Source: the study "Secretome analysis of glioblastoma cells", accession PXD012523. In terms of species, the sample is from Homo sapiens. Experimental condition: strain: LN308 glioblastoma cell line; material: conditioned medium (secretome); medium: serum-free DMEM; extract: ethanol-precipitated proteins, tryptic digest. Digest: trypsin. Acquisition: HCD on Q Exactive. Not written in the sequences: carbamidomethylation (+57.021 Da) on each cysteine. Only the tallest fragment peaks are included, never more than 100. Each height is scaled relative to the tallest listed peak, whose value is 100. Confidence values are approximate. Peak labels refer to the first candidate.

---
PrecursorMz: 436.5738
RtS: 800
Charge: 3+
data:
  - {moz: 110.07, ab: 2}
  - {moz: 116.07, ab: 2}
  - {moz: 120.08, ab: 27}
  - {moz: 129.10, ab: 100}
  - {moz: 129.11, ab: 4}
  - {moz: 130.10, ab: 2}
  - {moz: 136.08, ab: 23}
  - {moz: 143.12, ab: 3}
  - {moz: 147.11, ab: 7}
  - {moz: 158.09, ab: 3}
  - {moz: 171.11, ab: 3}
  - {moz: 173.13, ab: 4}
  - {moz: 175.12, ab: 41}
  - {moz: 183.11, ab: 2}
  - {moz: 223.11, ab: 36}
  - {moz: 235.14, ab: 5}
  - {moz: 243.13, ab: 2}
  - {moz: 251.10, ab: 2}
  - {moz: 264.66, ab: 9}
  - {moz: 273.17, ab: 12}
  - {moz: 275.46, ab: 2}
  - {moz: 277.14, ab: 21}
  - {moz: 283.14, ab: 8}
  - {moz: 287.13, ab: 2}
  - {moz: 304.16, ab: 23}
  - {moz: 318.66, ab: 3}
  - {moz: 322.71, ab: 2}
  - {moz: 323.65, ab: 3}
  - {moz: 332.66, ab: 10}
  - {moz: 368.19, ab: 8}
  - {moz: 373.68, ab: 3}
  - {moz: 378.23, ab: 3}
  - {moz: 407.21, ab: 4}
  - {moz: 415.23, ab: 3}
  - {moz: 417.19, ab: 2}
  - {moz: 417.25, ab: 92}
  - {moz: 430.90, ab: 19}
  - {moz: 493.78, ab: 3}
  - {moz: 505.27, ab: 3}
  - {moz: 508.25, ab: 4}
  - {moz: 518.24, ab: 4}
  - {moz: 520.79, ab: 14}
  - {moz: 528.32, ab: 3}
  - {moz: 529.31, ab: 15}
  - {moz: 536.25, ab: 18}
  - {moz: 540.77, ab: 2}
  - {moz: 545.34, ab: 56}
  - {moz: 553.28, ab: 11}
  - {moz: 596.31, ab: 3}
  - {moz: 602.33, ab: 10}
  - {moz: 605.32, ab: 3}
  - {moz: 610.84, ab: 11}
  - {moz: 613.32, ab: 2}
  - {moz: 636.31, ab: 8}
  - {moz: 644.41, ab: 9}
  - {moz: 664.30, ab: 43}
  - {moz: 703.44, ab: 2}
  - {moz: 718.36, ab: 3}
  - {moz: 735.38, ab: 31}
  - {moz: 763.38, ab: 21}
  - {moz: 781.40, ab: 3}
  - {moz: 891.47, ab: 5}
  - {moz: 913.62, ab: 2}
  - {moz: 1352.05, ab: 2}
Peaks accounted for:
- immonium Y, 136.08
- y1-NH3, 158.09
- y1, 175.12
- a2, 223.11
- int IE, 243.13
- b2, 251.10
- y4-NH3^2, 264.66
- y4^2, 273.17
- y2-NH3, 287.13
- y2, 304.16
- y5^2, 322.71
- b5-H2O^2, 323.65
- b5^2, 332.66
- b6-NH3^2, 373.68
- y6-NH3^2, 378.23
- b3, 407.21
- y3, 417.25
- p-NH3^3, 430.90
- b8-H2O^2, 493.78
- a4, 508.25
- b4-H2O, 518.24
- y8-NH3^2, 520.79
- y4-NH3, 528.32
- y8^2, 529.31
- b4, 536.25
- y4, 545.34
- y9-NH3^2, 602.33
- y9^2, 610.84
- a5, 636.31
- y5, 644.41
- b5, 664.30
- a6, 735.38
- b6, 763.38
- b7, 891.47
Candidate sequences:
* SYREQVKIER: 99%
Elemental formula: C56H94N18O18
Calculated monoisotopic mass: 1306.6993 Da
Intensity explained: 69%
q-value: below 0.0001
Source protein: Insulin-like growth factor-binding protein 5 (IGFBP5, P24593)
Precursor neutral mass: 1306.700 Da
Stretches of unproven order: none